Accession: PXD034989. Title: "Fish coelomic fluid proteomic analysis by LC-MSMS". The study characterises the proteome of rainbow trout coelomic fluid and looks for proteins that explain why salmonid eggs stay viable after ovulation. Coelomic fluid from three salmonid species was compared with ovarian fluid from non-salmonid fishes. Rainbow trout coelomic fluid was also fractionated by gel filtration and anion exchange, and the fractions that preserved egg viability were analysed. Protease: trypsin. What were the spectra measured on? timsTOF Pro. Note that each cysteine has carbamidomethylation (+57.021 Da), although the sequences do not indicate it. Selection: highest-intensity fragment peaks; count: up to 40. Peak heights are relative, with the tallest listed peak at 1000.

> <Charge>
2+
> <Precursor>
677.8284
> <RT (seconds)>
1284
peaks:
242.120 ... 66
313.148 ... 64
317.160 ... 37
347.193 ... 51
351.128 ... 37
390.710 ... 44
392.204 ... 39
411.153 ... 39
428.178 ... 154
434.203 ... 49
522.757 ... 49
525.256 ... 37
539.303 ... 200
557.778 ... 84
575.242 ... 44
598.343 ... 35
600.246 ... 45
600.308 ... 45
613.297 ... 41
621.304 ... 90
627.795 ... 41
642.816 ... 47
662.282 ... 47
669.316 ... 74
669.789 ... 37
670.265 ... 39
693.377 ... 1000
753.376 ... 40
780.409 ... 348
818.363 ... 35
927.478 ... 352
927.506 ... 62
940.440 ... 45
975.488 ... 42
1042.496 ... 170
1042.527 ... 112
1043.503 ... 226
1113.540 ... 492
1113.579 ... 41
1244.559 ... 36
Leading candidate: QSPDFSRDM(+15.99)KK - fairly confident
Modifications: oxidation on M9 | Calculated monoisotopic mass: 1353.6347 Da | Intensity explained: 53% | Bonds covered: 4 of 10 | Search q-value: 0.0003
Matched peaks: 693.377 = y5 | 347.193 = y5++ | 780.409 = y6 | 390.710 = y6++ | 927.478 = y7 | 1042.496 = y8 | 313.148 = b3 | 428.178 = b4 | 575.242 = b5 | 662.282 = b6 | 411.153 = b4-NH3 | 669.316 = parent-NH3++